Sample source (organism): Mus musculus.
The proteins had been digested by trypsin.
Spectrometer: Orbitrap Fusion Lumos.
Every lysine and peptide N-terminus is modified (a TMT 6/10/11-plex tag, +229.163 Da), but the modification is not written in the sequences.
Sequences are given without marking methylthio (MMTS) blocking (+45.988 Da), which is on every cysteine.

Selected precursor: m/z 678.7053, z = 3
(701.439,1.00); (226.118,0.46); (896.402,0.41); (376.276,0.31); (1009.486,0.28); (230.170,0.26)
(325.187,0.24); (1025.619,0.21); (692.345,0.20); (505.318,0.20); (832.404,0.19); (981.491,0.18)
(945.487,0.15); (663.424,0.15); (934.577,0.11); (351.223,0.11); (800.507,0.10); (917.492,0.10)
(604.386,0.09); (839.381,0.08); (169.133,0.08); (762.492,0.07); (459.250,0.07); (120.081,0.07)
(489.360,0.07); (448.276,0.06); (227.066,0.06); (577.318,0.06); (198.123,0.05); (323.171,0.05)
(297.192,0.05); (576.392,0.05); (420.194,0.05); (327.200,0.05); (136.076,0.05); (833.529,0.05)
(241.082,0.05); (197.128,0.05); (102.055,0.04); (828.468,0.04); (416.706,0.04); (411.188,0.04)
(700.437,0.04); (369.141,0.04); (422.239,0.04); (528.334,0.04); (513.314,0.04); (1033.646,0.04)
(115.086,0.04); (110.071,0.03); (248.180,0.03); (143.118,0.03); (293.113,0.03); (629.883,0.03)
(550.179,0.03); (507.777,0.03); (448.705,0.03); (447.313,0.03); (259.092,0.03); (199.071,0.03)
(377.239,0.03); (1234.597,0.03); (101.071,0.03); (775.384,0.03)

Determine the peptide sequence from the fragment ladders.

Neutral mass 2033.094 Da (precursor m/z 678.7053, 3+).

Start at 19.018 (water plus a proton) and follow the y series from the C-terminus:
y1 376.276: +357.258 = K(+229.16)
y2 505.318: +129.042 = E
y3 604.386: +99.068 = V
y4 701.439: +97.053 = P
y5 800.507: +99.068 = V
y7 1025.619: +225.112 = perhaps P + Q (order unknown)
Remainder from the last y ion to MH+: 1008.48 = a stretch that the mass alone does not identify

b ions in order from the N-terminus, measured from a proton (1.007):
b1 377.239: +376.232 = F with the terminal +229.16
b2 448.276: +71.037 = A
b3 577.318: +129.042 = E
b4 692.345: +115.027 = D
b5 839.381: +147.036 = M(+15.99)
b6 896.402: +57.021 = G
b7 1009.486: +113.084 = L/I
b9 1234.597: +225.111 = perhaps P + Q (order unknown)

Together the steps give FAEDM[Oxidation]GL[225.111 Da]VPVEK, with each open stretch written as its mass. Leu and Ile weigh the same, so both are written L.

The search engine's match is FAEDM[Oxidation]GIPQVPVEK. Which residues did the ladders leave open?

PQ weighs 225.111, for the gap of 225.111.
Peptide mass: 2033.091 Da (calculated).

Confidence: 99%
Annotated peaks: 101.071: immonium Q; 102.055: immonium E; 120.081: immonium F; 169.133: int(VP-CO); 197.128: int(VP); 198.123: int(PQ-CO); 226.118: int(PQ); 230.170: intact tag; 325.187: int(PQV); 351.223: y4(2+); 376.276: y1; 377.239: b1; 422.239: int(PQVP); 448.276: b2; 505.318: y2; 513.314: y7(2+); 577.318: b3; 604.386: y3; 692.345: b4; 701.439: y4; 775.384: b5-CH4SO; 800.507: y5; 832.404: b6-CH4SO; 839.381: b5; 896.402: b6; 945.487: b7-CH4SO; 981.491: a7; 1009.486: b7; 1025.619: y7; 1234.597: b9